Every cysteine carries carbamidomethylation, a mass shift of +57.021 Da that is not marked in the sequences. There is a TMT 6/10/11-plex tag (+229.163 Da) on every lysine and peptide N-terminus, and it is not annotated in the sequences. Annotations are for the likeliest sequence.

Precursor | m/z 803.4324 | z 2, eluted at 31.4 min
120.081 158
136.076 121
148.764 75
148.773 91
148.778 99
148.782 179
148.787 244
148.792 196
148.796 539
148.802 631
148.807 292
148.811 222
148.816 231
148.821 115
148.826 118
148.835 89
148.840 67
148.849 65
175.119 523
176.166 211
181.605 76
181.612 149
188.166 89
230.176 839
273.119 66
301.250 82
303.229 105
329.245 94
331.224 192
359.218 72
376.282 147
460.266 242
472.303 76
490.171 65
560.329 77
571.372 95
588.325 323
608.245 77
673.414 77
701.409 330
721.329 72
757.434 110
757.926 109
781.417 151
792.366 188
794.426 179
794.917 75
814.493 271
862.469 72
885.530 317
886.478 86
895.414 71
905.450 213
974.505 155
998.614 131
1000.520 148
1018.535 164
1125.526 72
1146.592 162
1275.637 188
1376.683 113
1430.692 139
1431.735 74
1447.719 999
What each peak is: {"y1": 175.119, "y2-NH3": 273.119, "b1": 331.224, "b2": 460.266, "y4-NH3": 490.171, "a3": 560.329, "b3": 588.325, "y5": 608.245, "b4": 701.409, "y6": 721.329, "y7": 792.366, "prec-H2O++": 794.426, "prec-NH3++": 794.917, "b5": 814.493, "b6": 885.530, "y8": 905.450, "b7": 998.614, "y9-H2O": 1000.520, "y9": 1018.535, "y10": 1146.592, "y11": 1275.637, "b11": 1431.735}
Top candidate: TEQILALTGCDR
Confidence in the match: 0.99
Mass error: +6.7 ppm
Intensity explained: 35%
Backbone bonds with an ion: 8 of 11
Residues the ladder does not order: T8-D11

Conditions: The material is from Escherichia coli. Sample conditions: strain: DH5-alpha; material: cell lysate digest; medium: LB broth. Digestion protease: trypsin. Spectra from Orbitrap Fusion, fragmentation method HCD.